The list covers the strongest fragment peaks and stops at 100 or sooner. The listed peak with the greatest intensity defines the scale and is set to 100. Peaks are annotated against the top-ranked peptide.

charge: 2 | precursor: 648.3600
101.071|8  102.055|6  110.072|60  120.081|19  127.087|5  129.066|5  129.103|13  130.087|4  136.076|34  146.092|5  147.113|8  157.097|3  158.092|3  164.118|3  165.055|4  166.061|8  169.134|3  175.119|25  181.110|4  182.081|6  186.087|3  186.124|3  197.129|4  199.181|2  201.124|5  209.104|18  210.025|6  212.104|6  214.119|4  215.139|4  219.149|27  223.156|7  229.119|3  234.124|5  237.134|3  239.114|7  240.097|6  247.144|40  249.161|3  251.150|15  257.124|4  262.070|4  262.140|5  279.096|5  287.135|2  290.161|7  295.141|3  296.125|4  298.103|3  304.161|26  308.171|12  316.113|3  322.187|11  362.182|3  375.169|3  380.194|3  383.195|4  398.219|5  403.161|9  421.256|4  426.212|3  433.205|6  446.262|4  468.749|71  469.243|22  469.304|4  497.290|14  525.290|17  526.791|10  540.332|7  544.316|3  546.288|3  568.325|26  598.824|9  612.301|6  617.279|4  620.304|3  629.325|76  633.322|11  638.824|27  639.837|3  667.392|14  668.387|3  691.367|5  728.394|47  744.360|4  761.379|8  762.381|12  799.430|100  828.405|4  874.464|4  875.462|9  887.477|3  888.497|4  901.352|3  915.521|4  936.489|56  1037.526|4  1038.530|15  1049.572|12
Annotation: 102.055 = immonium E, 110.072 = immonium H, 120.081 = immonium F, 158.092 = y1-NH3, 169.134 = internal VP-CO, 175.119 = y1, 181.110 = internal HA-CO, 197.129 = internal VP, 201.124 = internal VE-CO, 209.104 = internal HA, 219.149 = a2, 223.156 = internal IH-CO, 229.119 = internal VE, 247.144 = b2, 251.150 = internal IH, 287.135 = y2-NH3, 304.161 = y2, 308.171 = internal HAV, 322.187 = internal IHA, 398.219 = internal FIH, 421.256 = internal IHAV, 433.205 = y3, 468.749 = y8 2+, 497.290 = b4, 525.290 = y9 2+, 540.332 = a5, 568.325 = b5, 598.824 = y10 2+, 612.301 = y5-NH3, 629.325 = y5, 667.392 = b6, 728.394 = y6, 799.430 = y7, 936.489 = y8, 1049.572 = y9
ID: VFIHAVPVEER
Estimated probability: 99%
Elemental formula: C60H94N16O16
Precursor mass error: +1.6 ppm
Matched intensity: 66%
Organism: Homo sapiens

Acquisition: The material is from Homo sapiens. Conditions of this sample: material: lung tissue; clinical group: lung adenocarcinoma tumor; method: nanoLC-MS/MS, Q Exactive Plus, data-dependent, label-free. Fragmented using HCD.